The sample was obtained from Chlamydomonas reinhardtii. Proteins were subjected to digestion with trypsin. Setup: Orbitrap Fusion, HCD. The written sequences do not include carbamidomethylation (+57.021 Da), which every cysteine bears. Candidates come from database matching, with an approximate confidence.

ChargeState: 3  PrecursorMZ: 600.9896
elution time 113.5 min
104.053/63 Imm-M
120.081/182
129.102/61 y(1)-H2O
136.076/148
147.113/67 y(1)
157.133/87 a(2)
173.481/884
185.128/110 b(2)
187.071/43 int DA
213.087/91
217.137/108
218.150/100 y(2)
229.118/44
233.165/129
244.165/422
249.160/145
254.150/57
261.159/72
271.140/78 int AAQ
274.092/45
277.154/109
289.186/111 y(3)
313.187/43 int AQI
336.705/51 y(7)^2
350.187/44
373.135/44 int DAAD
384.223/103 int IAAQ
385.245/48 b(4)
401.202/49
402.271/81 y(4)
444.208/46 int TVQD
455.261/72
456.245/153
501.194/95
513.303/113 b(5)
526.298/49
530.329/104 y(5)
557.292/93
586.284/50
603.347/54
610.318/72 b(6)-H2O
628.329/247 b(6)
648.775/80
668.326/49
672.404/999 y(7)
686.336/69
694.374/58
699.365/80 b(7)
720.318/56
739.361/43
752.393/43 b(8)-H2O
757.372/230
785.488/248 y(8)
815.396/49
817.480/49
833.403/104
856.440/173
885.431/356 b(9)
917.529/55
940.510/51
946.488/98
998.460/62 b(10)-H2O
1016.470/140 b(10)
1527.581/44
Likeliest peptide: IATVQDAADMIAAQIAAK (confidence 99%)
Chemical formula: C77H133N21O26S
Theoretical neutral mass: 1799.9451 Da
Precursor mass error: +1.0 ppm
Explained intensity: 46%
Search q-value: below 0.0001
Source protein: Acyl carrier protein (CHLRE_13g577100v5, Q6UKY5)
Species: Chlamydomonas reinhardtii
Measured neutral mass: 1799.947 Da
Stretches of unproven order: I1-A2, T3-V4, A8-D9
Looks chimeric with: IGDSLAEFLVEATPDPK (3+, m/z 601.31): y(2) 244.165, y(4) 456.245, b(6) 557.292, b(7) 686.336, y(7) 757.372, b(8) 833.403, y(8) 856.440, b(9) 946.488